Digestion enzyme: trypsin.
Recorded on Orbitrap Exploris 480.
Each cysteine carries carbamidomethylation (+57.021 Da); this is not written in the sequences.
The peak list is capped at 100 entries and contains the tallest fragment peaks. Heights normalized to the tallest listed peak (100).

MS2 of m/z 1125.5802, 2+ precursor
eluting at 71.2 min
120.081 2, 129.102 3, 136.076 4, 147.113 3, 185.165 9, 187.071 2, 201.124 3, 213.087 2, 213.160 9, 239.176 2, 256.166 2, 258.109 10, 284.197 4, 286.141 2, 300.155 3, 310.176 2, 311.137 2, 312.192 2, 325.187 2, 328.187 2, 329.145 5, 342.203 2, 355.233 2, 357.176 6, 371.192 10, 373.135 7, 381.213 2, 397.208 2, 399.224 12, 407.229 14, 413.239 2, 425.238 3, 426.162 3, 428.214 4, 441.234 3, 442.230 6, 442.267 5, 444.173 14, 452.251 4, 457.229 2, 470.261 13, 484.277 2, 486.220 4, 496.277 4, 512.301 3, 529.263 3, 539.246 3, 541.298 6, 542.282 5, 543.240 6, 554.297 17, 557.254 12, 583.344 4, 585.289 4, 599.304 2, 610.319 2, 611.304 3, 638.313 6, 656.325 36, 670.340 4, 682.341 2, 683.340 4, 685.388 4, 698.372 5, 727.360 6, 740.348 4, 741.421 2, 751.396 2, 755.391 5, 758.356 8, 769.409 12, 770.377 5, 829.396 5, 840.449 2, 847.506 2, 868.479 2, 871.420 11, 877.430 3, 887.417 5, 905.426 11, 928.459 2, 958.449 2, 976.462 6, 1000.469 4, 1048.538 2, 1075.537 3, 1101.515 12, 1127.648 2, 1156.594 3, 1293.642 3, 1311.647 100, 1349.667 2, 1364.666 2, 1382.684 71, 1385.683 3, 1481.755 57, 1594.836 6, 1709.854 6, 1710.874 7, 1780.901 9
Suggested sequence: LVADAADIVAPITETSEFPYK
Reliability: near certain
Modified residues: none | Calculated mass: 2249.1467 Da | Explained intensity: 71% | Bonds covered: 18 of 20 | Neutral mass: 2249.146 Da | Specificity: one end was not made by the enzyme | Residues whose order the peaks leave open: L1-V2, P11-I12
Fragment assignments:
imm(F)	120.081
y1-H2O	129.102
imm(Y)	136.076
y1	147.113
a2	185.165
internal AD	187.071
b2	213.160
internal ADA	258.109
b3	284.197
internal VAD	286.141
internal ADI	300.155
y2	310.176
internal PIT	312.192
internal DIV	328.187
internal ADAA	329.145
internal VADA	357.176
internal AADI	371.192
internal DAAD	373.135
b4-H2O	381.213
b4	399.224
y3	407.229
internal PITE	441.234
a5	442.267
b5-H2O	452.251
b5	470.261
b6	541.298
internal PITET	542.282
y4	554.297
b7-H2O	638.313
b7	656.325
y5	683.340
b8-H2O	751.396
b8	769.409
y6	770.377
b9	868.479
y7	871.420
y8	1000.469
y9	1101.515
y11-H2O	1293.642
y11	1311.647
y12-H2O	1364.666
y12	1382.684
y13	1481.755
y14	1594.836
y15	1709.854
y16	1780.901